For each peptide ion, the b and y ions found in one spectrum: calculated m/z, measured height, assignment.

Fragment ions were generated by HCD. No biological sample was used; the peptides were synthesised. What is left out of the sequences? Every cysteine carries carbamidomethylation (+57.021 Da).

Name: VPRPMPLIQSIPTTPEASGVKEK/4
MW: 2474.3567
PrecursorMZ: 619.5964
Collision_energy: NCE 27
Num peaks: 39
147.113 1 y1
197.128 1 b2
276.155 1 y2
291.165 1 b5++
324.190 1 y6++
339.691 6 b6++
353.230 1 b3
359.708 1 y7++
396.233 6 b7++
404.250 2 y3
415.222 9 y12+++
452.775 6 b8++
452.917 1 y13+++
472.756 9 y9++
516.805 8 b9++
523.280 5 y10++
524.614 2 y15+++
560.321 10 b10++
562.309 1 y16+++
573.804 2 y11++
581.323 10 b5
616.863 2 b11++
622.330 100 y12++
647.372 2 y6
678.872 7 y13++
718.409 2 y7
722.388 11 y14++
786.417 10 y15++
791.460 29 b7
842.959 2 y16++
847.452 1 y8
904.544 12 b8
944.505 13 y9
1032.602 1 b9
1045.552 3 y10
1119.634 3 b10
1146.600 1 y11
1232.718 1 b11
1243.653 6 y12

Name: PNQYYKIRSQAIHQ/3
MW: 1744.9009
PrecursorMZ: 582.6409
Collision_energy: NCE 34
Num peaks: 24
147.076 82 y1
212.103 78 b2
284.135 100 y2
340.162 45 b3
397.219 8 y3
420.228 5 y7++
468.257 8 y4
476.770 5 y8++
503.225 9 b4
540.817 9 y9++
622.349 25 y10++
639.833 11 b10++
675.352 49 b11++
703.881 25 y11++
731.894 29 b12++
767.910 22 y12++
800.423 13 b13++
824.931 34 y13++
839.448 7 y7
952.532 9 y8
1080.627 6 y9
1243.691 9 y10
1349.696 6 b11
1462.780 6 b12

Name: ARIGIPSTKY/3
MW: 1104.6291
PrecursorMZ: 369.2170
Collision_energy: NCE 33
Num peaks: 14
182.081 5 y1
199.629 1 b4++
206.116 1 y3++
228.146 17 b2
256.171 1 b5++
298.158 37 y5++
304.698 1 b6++
310.176 21 y2
341.230 4 b3
398.251 100 b4
411.224 7 y3
498.256 21 y4
511.335 28 b5
595.309 12 y5

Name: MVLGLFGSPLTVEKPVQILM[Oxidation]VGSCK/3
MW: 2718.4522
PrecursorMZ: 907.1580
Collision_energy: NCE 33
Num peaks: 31
147.113 7 y1
231.116 100 b2
307.143 23 y2
344.200 13 b3
394.175 14 y3
401.222 44 b4
451.197 45 y4
462.238 5 y8++
514.306 9 b5
550.265 31 y5
688.375 5 y12++
697.301 22 y6
802.431 5 y14++
805.428 4 b8
810.385 16 y7
852.955 8 y15++
902.480 3 b9
909.497 4 y16++
923.469 12 y8
958.023 27 y17++
1001.539 12 y18++
1030.050 19 y19++
1051.527 10 y9
1103.584 18 y20++
1188.637 8 y22++
1245.179 4 y23++
1247.649 55 y11
1375.744 18 y12
1504.786 16 y13
1603.855 8 y14
1704.902 5 y15

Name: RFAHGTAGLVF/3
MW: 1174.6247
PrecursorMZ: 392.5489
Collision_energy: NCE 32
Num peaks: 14
166.086 100 y1
256.640 7 b4++
265.155 3 y2
285.151 12 b5++
335.675 34 b6++
371.193 27 b7++
375.214 5 b3
399.704 90 b8++
456.246 3 b9++
512.273 11 b4
569.294 3 b5
670.342 3 b6
798.401 53 b8
911.485 12 b9

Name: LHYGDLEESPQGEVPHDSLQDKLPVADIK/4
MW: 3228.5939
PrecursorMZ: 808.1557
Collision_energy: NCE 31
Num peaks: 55
147.113 21 y1
251.150 74 b2
260.197 63 y2
321.695 4 y6++
375.224 9 y3
414.214 31 b3
414.698 8 b7++
442.284 2 y8++
446.261 11 y4
471.235 5 b4
479.219 11 b8++
522.735 7 b9++
526.954 2 y14+++
545.329 2 y5
559.305 18 y15+++
571.262 4 b10++
586.262 20 b5
635.287 3 b17+++
635.291 3 b11++
642.382 75 y6
663.802 5 b12++
664.297 3 b18+++
697.036 3 y19+++
699.346 34 b6
721.398 8 y13++
728.323 10 b13++
729.387 77 y20+++
755.466 16 y7
758.397 11 y21+++
777.857 2 b14++
789.928 11 y14++
801.411 2 y22+++
828.389 41 b7
838.454 100 y15++
863.414 3 b23+++
883.561 8 y8
887.989 17 y16++
920.463 3 y25+++
952.510 7 y17++
957.431 33 b8
981.021 48 y18++
990.809 3 b27+++
993.824 2 y27+++
1044.463 51 b9
1045.050 7 y19++
1093.576 34 y20++
1126.647 4 y10
1137.092 9 y21++
1201.614 5 y22++
1269.575 3 b11
1326.763 5 y12
1441.790 4 y13
1455.639 6 b13
1554.707 5 b14
1675.901 7 y15

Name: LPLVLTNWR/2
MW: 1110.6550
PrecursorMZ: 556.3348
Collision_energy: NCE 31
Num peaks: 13
175.119 10 y1
211.144 75 b2
324.228 20 b3
361.198 3 y2
423.297 16 b4
475.241 8 y3
499.793 69 y8++
536.381 2 b5
576.289 43 y4
689.373 91 y5
788.441 100 y6
901.525 75 y7
998.578 21 y8

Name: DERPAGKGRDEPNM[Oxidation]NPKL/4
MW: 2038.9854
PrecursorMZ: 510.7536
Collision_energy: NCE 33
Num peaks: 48
132.102 39 y1
179.128 2 y3++
201.093 5 b3++
236.150 1 y4++
245.077 11 b2
249.619 2 b4++
260.197 26 y2
271.140 13 b8+++
285.138 6 b5++
309.668 6 y5++
313.648 3 b6++
323.174 8 b9+++
357.250 67 y3
361.516 27 b10+++
377.696 4 b7++
401.178 33 b3
404.530 68 b11+++
415.215 10 y7++
436.881 38 b12+++
471.293 25 y4
474.896 100 b13+++
484.257 15 b9++
491.249 25 y13+++
498.231 5 b4
523.907 85 b14+++
541.771 33 b10++
561.922 81 b15+++
569.268 14 b5
594.273 10 b16+++
599.313 17 y16+++
606.292 77 b11++
615.301 5 y10++
618.328 21 y5
626.289 32 b6
636.971 10 b17+++
642.327 9 y17+++
643.812 34 y11++
654.818 17 b12++
707.859 3 y12++
711.840 93 b13++
732.371 9 y6
736.370 12 y13++
754.384 8 b7
771.888 4 y14++
785.357 31 b14++
829.424 7 y7
842.379 30 b15++
958.466 2 y8

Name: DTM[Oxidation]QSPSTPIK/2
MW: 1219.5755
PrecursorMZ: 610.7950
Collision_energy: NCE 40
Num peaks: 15
147.113 39 y1
217.082 13 b2
260.197 12 y2
321.695 3 y6++
357.250 100 y3
364.117 9 b3
458.297 14 y4
492.176 1 b4
502.758 1 y9++
545.329 7 y5
579.208 3 b5
642.382 50 y6
729.414 29 y7
857.473 7 y8
1004.508 1 y9

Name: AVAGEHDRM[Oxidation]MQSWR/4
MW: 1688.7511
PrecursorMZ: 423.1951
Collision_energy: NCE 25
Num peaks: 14
171.113 8 b2
175.119 2 y1
418.704 1 b8++
421.522 6 y9+++
448.230 2 y3
483.543 12 y11+++
507.222 100 y12+++
540.245 13 y13+++
563.250 5 y8++
576.289 1 y4
631.779 7 y9++
696.301 2 y10++
724.812 7 y11++
760.330 3 y12++